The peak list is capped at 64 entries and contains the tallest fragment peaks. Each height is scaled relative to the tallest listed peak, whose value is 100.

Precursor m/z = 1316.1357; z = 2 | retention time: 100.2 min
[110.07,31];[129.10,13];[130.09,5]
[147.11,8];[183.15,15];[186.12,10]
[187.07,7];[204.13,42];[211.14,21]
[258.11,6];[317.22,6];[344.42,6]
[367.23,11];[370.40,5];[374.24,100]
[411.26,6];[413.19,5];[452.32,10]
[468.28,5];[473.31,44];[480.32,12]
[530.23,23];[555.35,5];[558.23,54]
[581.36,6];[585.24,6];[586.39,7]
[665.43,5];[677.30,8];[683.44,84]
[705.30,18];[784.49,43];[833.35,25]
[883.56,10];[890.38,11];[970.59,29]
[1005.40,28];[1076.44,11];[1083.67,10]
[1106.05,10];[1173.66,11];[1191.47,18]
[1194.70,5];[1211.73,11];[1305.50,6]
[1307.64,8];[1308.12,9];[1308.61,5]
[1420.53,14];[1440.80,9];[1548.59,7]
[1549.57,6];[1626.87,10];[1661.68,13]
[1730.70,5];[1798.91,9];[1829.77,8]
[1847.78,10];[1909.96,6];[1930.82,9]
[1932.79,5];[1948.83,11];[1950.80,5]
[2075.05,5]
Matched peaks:
y1	147.11
y2	204.13
y3	317.22
y4	374.24
y5	473.31
y6	586.39
y7	683.44
y8	784.49
y9	883.56
y10	970.59
y11	1083.67
y12	1211.73
y14	1440.80
y16	1626.87
y18	1798.91
y21++	1106.05
b2	187.07
b3	258.11
b5	558.23
b6	705.30
b7	833.35
b8	890.38
b9	1005.40
b10	1076.44
b11	1191.47
b12	1305.50
b13	1420.53
b14	1548.59
b15	1661.68
b17	1847.78
b18	1948.83
y1-H2O	129.10
y1-NH3	130.09
y2-H2O	186.12
y12-NH3	1194.70
y19-NH3	1909.96
b16-H2O	1730.70
b17-H2O	1829.77
b18-H2O	1930.82
a5	530.23
a6	677.30
internal PL-CO	183.15
internal PL	211.14
internal PLVG	367.23
internal VTPL	411.26
internal HFQ	413.19
internal PLVGL	480.32
imm H	110.07
First choice: DAAYHFQGDADNDQLSVTPLVGLGK
Conf.: 99%
Modified residues: none | Mass error: -1.7 ppm | Protein: CDP-diacylglycerol--serine O-phosphatidyltransferase PssA (pssA, P23830) | Precursor neutral mass: 2630.257 Da | Residues whose order the peaks leave open: D1-A2

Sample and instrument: Sample conditions: material: cell-free expression reaction (PURE system); time: 16 h at 37 °C; extract: tryptic digest. Enzyme used for proteolysis: trypsin. Instrument = Q Exactive.